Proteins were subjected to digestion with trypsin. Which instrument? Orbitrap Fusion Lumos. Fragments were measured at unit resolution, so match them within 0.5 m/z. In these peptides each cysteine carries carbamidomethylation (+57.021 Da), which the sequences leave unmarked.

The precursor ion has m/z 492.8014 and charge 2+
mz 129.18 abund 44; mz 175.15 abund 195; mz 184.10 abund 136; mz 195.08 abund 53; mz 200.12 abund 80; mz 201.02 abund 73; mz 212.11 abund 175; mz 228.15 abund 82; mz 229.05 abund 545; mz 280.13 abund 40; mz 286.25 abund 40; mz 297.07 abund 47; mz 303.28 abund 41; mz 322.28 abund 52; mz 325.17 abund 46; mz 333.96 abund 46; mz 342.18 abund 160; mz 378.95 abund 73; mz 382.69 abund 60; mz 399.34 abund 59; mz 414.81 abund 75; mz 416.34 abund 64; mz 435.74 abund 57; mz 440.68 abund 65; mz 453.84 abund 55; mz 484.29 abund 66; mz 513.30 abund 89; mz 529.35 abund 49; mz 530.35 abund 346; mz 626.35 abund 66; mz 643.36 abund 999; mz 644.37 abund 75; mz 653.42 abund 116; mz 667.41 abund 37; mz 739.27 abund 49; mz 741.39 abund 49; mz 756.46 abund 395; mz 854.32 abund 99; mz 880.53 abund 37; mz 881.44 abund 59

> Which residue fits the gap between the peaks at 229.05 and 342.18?
The spacing of 113.13 matches leucine or isoleucine (L/I), whose residue mass is 113.08.

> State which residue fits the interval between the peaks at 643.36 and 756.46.
Spacing 113.10 -> leucine or isoleucine (L/I), residue mass 113.08.

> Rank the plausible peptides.
NNILNLKR (near certain, 99%)

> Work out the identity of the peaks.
{"175.15": "y_1", "212.11": "b_2-NH3", "229.05": "b_2", "286.25": "y_2-NH3", "303.28": "y_2", "322.28": "y_5²⁺", "325.17": "b_3-NH3", "342.18": "b_3", "378.95": "y_6²⁺", "399.34": "y_3-NH3", "416.34": "y_3", "435.74": "y_7²⁺", "513.30": "y_4-NH3", "530.35": "y_4", "626.35": "y_5-NH3", "643.36": "y_5", "644.37": "y_5 13C", "756.46": "y_6"}

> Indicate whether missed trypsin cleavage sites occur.
1 altogether: after K7.

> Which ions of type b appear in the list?
b2 and b3.

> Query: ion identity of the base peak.
For m/z 643.36, the assignment is y_5: the last 5 residues (LNLKR), charge 1+.

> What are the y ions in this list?
y1, y2, y3, y4, y5, y6 and y7.